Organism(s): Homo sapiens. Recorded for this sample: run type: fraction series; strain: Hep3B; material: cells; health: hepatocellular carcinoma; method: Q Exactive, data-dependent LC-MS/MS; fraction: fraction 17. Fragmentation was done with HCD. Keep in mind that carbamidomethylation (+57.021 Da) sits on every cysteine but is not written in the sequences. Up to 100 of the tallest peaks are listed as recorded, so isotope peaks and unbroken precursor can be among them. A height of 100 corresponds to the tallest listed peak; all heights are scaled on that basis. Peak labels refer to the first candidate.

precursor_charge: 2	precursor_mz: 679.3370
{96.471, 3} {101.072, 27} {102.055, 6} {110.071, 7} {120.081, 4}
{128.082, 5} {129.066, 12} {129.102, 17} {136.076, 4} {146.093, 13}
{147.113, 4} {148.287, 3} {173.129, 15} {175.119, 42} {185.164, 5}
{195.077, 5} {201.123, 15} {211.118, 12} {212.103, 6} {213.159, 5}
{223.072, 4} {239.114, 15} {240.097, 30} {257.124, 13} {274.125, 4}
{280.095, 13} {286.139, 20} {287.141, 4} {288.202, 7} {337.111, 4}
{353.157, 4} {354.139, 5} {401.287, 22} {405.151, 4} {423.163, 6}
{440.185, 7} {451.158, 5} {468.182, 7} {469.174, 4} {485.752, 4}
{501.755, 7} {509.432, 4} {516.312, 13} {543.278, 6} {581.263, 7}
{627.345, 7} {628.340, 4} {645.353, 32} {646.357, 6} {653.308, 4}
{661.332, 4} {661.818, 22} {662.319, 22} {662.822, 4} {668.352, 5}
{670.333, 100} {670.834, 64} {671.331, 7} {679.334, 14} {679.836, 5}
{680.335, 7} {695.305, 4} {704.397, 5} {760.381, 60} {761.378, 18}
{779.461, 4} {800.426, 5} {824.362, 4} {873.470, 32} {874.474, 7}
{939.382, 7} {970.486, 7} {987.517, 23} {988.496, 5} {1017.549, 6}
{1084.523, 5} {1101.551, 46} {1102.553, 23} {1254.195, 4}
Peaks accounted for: y1 +R = 175.119 | y2 +I = 288.202 | y3 +L = 401.287 | y4 +D = 516.312 | y5 +E = 645.353 | y6 +D = 760.381 | y7 +L = 873.470 | y8 +N = 987.517 | y9 +N = 1101.551 | b2 +QQ = 257.124 | y5-H2O = 627.345 | y8-NH3 = 970.486 | y9-NH3 = 1084.523 | b2-H2O = 239.114 | b2-NH3 = 240.097 | b3-H2O = 353.157 | b3-NH3 = 354.139 | b4-NH3 = 468.182 | b5-NH3 = 581.263 | b6-H2O = 695.305 | b7-H2O = 824.362 | b8-H2O = 939.382 | a1 = 101.072 | precursor-H2O++ = 670.333 | precursor++ = 679.334 | Imm-E = 102.055 | y5 iso1 = 646.357 | precursor-H2O++ iso1 = 670.834 | precursor-H2O++ iso2 = 671.331 | precursor++ iso1 = 679.836 | precursor++ iso2 = 680.335 | y6 iso1 = 761.378 | y7 iso1 = 874.474 | y9 iso1 = 1102.553
Shortlist:
1. QQNNLDEDLIR (99%)
Modifications: none
Precursor error: -2.9 ppm
Intensity explained: 68%
Bond coverage: 9 of 10
Neutral mass: 1356.659 Da
Order taken from the database: none